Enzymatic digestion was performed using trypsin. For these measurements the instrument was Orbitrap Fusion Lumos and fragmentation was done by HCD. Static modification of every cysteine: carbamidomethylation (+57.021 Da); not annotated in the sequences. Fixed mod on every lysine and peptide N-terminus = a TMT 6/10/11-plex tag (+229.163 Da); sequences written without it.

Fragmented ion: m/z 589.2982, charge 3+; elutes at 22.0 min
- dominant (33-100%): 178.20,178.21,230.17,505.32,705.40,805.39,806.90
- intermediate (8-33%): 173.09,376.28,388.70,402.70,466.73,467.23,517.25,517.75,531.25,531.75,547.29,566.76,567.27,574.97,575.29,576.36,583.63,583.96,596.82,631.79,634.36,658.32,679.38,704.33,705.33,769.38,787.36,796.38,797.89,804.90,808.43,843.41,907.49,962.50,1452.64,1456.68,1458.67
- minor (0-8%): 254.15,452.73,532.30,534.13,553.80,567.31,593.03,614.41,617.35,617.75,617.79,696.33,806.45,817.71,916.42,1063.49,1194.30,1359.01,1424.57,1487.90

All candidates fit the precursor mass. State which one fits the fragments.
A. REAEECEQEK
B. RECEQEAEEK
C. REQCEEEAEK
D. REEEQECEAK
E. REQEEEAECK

B
The number of matched b and y ions is 3 for A, 9 for B, 6 for C, 2 for D and 1 for E.

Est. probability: 99%
Marked peaks: [(230.17, "whole tag"), (376.28, "y1"), (402.70, "b4++"), (466.73, "b5++"), (505.32, "y2"), (531.25, "b6++"), (566.76, "b7++"), (634.36, "y3"), (658.32, "b3-NH3"), (705.40, "y4"), (787.36, "b4-NH3"), (962.50, "y6")]
Apparently also in the isolation window: SEEERTTEAEK (3+, m/z 589.64): b3 575.29, y3 576.36, b4 704.33, y5 806.45, y6 907.49